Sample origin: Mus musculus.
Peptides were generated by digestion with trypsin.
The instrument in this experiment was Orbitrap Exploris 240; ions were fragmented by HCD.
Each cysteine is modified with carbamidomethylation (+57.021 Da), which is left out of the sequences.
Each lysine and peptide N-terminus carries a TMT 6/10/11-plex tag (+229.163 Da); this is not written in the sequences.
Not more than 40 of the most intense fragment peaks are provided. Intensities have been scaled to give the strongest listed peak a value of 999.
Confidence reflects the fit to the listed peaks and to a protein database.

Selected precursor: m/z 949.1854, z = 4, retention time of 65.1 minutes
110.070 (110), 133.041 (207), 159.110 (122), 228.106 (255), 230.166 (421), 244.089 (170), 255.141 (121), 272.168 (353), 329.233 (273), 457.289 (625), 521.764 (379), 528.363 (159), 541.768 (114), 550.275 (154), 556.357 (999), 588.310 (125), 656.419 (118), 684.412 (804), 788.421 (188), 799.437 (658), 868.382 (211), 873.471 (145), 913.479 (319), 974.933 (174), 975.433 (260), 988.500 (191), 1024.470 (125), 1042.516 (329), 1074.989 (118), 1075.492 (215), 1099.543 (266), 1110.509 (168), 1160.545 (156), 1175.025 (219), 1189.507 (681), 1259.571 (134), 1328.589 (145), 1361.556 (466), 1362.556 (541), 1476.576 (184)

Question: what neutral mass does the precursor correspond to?
Result 3792.712 Da; calc: (m/z − 1.00728) × 4.

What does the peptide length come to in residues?
It contains 30 residues.

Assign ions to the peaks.
133.041: immonium C(cam)
230.166: whole tag
244.089: internal-QD
255.141: y2-NH3
272.168: y2
329.233: b1
457.289: b2
528.363: a3
556.357: b3
588.310: internal-KDN[Deamidated]
656.419: a4
684.412: b4
799.437: b5
868.382: y7
913.479: b6
974.933: y15^2
975.433: y15^2 isotope
1024.470: y16^2
1042.516: b7
1074.989: y17^2
1075.492: y17^2 isotope
1099.543: b8
1110.509: y18^2
1175.025: y19^2
1189.507: y10
1259.571: b9
1328.589: b10-H2O
1361.556: y12
1362.556: y12 isotope
1476.576: y13

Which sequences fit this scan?
VQVQDNEGCSVEATVKDN[Deamidated]GN[Deamidated]GTYSCSYVPR
Certainty: 99%